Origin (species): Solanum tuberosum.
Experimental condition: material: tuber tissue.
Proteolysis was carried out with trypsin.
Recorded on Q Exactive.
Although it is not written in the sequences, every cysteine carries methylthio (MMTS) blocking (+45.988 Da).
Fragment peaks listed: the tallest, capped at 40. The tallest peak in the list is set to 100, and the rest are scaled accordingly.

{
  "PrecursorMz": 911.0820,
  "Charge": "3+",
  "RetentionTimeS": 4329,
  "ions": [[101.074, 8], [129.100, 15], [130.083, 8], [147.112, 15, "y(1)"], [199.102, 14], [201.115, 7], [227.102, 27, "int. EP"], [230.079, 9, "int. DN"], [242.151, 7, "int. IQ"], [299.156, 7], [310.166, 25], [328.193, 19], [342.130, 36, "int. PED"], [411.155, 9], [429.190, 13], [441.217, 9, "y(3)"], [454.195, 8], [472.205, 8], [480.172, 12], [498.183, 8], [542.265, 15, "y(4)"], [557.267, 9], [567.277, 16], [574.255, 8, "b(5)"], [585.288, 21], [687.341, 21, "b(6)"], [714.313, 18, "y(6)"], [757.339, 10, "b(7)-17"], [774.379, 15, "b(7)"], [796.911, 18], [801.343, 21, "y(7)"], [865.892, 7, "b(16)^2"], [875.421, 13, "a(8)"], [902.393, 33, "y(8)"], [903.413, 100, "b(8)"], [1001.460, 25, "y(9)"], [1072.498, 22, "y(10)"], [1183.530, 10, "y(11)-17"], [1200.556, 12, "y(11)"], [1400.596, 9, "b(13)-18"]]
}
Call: RDNSTLSEPEDSSIQAVTSGDTMYK - very strong, 99%
Monoisotopic mass: 2730.2290 Da | Bonds covered: 13 of 24 | From protein: RNA helicase (KY290_005737, A0ABQ7WH28) | Residues: 78-102 | Precursor neutral mass: 2730.224 Da